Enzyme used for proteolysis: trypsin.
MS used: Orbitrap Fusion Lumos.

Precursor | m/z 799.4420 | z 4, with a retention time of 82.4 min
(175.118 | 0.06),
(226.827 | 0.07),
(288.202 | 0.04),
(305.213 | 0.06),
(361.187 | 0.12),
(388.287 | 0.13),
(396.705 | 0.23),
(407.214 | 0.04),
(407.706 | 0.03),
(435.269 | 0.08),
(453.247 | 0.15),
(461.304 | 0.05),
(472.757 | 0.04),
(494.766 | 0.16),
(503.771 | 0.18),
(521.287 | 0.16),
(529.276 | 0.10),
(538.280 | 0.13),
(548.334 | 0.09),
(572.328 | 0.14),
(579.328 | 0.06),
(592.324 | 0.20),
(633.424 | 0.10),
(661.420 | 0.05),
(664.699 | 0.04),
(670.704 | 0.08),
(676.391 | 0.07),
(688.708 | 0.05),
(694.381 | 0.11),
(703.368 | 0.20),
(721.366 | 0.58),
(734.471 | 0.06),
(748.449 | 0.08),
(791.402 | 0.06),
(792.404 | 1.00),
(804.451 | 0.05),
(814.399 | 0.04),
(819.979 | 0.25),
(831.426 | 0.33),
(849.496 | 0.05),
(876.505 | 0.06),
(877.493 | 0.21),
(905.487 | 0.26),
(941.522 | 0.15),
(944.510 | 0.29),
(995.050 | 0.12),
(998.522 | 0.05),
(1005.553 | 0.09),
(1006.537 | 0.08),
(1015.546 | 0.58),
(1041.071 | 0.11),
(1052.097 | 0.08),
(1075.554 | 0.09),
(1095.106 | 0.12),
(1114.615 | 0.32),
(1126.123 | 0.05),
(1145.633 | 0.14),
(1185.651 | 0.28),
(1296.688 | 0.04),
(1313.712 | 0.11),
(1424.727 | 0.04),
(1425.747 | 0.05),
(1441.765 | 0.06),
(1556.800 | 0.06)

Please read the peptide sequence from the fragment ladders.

For precursor m/z 799.4420 and charge 4+: neutral mass 3193.739 Da.

y series, reading in from the C-terminus, initial value water plus a proton (19.018):
y1 175.118: +156.100 = R
y2 288.202: +113.084 = L/I
y3 435.269: +147.067 = F
y4 572.328: +137.059 = H
y5 703.368: +131.040 = M
y6 831.426: +128.058 = Q
y7 944.510: +113.084 = L/I
y8 1015.546: +71.036 = A
y9 1114.615: +99.069 = V
y10 1185.651: +71.036 = A
y11 1313.712: +128.061 = Q
y12 1441.765: +128.053 = Q
y13 1556.800: +115.035 = D
Delta mass, final y ion to intact peptide (MH+): 1637.95 = unidentified residues

b series, N-terminal end first, starting from the mass of a proton (1.007):
b2 521.287: +520.280 = tentatively D + T, or E + S, after taking off the terminal +304.21, order unknown
b3 592.324: +71.037 = A
b4 721.366: +129.042 = E
b5 792.404: +71.038 = A
b6 905.487: +113.083 = L/I
b7 1006.537: +101.050 = T

b 1006.537 plus y 1556.800 differs from the neutral mass plus two protons by 632.42 = unidentified residues

These steps get as far as [520.280]AEALT[632.42]DQQAVALQMHFLR, leaving the gaps open. L stands for leucine or isoleucine, which have the same mass.

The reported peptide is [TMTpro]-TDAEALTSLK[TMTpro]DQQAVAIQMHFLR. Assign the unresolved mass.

[TMTpro]-TD weighs 520.282, for the gap of 520.280.
SLK[TMTpro] weighs 632.418, for the gap of 632.42.
Peptide mass: 3193.741 Da (calculated).

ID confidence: very high, 99%
Annotated peaks: 175.118 is y1 | 288.202 is y2 | 435.269 is y3 | 572.328 is y4 | 703.368 is y5 | 831.426 is y6 | 944.510 is y7 | 472.757 is y7++ | 1015.546 is y8 | 1114.615 is y9 | 1185.651 is y10 | 1313.712 is y11 | 1441.765 is y12 | 1556.800 is y13 | 995.050 is y14++ | 1095.106 is y16++ | 1145.633 is y17++ | 521.287 is b2 | 592.324 is b3 | 721.366 is b4 | 792.404 is b5 | 905.487 is b6 | 1006.537 is b7 | 819.979 is b10++ | 877.493 is b11++ | 941.522 is b12++ | 1005.553 is b13++ | 1041.071 is b14++ | 1126.123 is b16++ | 814.399 is y6-NH3 | 407.706 is y6-NH3++ | 998.522 is y8-NH3 | 1296.688 is y11-NH3 | 1075.554 is b8-H2O | 548.334 is K[TMTpro]D internal | 633.424 is SLK[TMTpro] internal | 661.420 is LK[TMTpro]D internal | 676.391 is K[TMTpro]DQ internal | 734.471 is TSLK[TMTpro] internal | 748.449 is SLK[TMTpro]D internal | 804.451 is K[TMTpro]DQQ internal | 305.213 is whole tag